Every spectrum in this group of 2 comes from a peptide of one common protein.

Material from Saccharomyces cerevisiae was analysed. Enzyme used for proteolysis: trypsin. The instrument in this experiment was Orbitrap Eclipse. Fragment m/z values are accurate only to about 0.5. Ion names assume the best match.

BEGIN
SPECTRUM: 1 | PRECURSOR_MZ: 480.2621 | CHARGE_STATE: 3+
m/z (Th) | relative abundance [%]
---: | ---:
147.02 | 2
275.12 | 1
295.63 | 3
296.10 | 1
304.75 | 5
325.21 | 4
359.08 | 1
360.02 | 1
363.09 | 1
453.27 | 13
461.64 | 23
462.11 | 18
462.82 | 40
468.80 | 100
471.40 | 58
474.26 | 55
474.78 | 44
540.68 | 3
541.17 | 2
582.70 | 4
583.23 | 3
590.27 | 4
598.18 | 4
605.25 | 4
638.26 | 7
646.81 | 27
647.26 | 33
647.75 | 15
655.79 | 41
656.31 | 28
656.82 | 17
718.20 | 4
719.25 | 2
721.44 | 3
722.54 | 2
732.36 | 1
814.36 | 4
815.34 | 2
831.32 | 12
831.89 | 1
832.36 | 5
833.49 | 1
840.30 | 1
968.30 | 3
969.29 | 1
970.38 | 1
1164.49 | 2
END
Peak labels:
147.02: y1
471.40: y4
304.75: y5²⁺
721.44: y6
541.17: y9²⁺
655.79: y11²⁺
474.26: b4
605.25: b5
718.20: b6
831.32: b7
1164.49: b10
582.70: b10²⁺
647.26: b11²⁺
453.27: y4-H2O
814.36: b7-NH3
722.54: y6 M+1
815.34: b7-NH3 M+1
Sequence: KDDDMLLHPVKK
Probability: 0.99

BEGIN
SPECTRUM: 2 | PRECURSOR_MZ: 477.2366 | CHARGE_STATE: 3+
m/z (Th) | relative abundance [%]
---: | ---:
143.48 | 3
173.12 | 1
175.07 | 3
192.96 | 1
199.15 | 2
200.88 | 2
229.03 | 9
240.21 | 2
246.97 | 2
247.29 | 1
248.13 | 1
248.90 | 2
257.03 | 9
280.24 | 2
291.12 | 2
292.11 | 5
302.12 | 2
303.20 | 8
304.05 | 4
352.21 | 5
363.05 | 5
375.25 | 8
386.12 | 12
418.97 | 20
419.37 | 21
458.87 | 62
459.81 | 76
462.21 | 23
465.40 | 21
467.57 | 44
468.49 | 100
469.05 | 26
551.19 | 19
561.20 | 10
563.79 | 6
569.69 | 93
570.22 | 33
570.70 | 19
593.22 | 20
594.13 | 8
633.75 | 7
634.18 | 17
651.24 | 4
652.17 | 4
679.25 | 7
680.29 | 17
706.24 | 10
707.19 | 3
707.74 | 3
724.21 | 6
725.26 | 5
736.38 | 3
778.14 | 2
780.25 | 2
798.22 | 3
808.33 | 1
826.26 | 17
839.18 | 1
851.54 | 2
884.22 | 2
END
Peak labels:
175.07: y1
303.20: y2
561.20: y4
724.21: y5
569.69: y9²⁺
634.18: y10²⁺
292.11: b2
593.22: b5
706.24: b6
419.37: y6²⁺ or b10³⁺
594.13: b5 M+1
707.19: b6 M+1
Sequence: YKDADIYEEKR
Probability: 0.99

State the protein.
General transcription and DNA repair factor IIH subunit TFB1 (TFB1, P32776).

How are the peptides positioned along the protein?
YKDADIYEEKR (111-121), KDDDMLLHPVKK (324-335).

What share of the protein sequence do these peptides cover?
They cover 23 of 642 residues (4%).